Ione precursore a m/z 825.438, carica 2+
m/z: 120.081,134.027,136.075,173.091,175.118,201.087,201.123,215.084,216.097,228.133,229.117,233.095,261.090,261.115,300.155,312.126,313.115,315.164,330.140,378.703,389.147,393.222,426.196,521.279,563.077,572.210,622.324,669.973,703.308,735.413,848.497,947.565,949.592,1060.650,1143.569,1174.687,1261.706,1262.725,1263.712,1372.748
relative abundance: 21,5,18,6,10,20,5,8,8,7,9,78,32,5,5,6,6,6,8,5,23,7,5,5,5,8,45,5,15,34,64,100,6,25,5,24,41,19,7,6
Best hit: C[Carbamidomethyl]VQ[Deamidated]SNIVLLTQAFR
Chance of being right: 99%
Matched intensity: 64%
Cleavages seen: 10 of 13
Species: Homo sapiens
Precursor neutral mass: 1648.861 Da
Order not shown by the fragments: C1-Q3, A12-F13
Assignments: 175.118 [y1]; 393.222 [y3]; 521.279 [y4]; 622.324 [y5]; 735.413 [y6]; 848.497 [y7]; 947.565 [y8]; 1060.650 [y9]; 1174.687 [y10]; 1261.706 [y11]; 389.147 [b3]; 703.308 [b6]; 1372.748 [y12-18]; 572.210 [b5-18]; 201.123 [int VQ[Deamidated]-28]; 228.133 [int NI]; 229.117 [int VQ[Deamidated]]; 315.164 [int SNI]; 120.081 [imm(F)]

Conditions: The sample under study is from Homo sapiens. Sample conditions: material: ectopic endometriotic stromal cells; method: SILAC spike-in standard, Q Exactive LC-MS/MS. Proteolytic enzyme: trypsin. The spectra were recorded with HCD fragmentation.